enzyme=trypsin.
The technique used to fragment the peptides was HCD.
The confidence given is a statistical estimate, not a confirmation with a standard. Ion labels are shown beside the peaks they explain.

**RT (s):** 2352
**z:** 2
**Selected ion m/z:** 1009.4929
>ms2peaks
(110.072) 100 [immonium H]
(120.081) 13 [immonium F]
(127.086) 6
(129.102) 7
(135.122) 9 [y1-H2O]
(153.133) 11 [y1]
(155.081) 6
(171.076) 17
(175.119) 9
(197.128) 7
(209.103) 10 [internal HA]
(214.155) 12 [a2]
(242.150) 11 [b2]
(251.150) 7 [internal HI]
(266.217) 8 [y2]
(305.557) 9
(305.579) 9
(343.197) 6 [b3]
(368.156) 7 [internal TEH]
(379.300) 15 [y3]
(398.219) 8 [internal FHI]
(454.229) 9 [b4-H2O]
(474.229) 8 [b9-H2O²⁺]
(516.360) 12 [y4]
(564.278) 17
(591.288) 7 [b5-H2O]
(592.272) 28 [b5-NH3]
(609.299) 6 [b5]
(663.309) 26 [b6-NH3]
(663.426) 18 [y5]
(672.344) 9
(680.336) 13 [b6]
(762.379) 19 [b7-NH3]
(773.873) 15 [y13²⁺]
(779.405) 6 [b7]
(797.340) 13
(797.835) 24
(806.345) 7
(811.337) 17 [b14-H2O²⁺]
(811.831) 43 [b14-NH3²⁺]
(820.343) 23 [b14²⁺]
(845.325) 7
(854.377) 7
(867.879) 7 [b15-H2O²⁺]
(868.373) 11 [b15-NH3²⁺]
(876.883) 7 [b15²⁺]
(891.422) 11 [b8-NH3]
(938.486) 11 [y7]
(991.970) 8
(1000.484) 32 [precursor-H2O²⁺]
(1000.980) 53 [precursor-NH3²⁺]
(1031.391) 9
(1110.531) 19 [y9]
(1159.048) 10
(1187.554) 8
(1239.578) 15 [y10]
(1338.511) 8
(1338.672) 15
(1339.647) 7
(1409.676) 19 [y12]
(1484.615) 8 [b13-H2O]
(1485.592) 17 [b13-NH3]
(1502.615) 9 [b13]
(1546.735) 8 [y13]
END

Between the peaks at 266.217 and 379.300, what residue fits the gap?
Spacing 113.083 -> leucine or isoleucine (L/I), residue mass 113.084.

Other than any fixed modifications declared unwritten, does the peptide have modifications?
Yes, it carries carbamidomethylation on C11 and a heavy SILAC label on K17.

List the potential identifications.
  QLTEHAVEGDC(+57.02)DFHILK(+6.02) (99%)

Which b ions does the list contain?
b2, b3, b5, b6, b7, b13, b14 and b15.

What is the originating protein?
Alpha-2-HS-glycoprotein (Ahsg, P29699), residues 104 to 120.

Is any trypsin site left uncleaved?
Zero missed sites.

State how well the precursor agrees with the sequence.
Calculated m/z: 1009.4908; error: +2.1 ppm.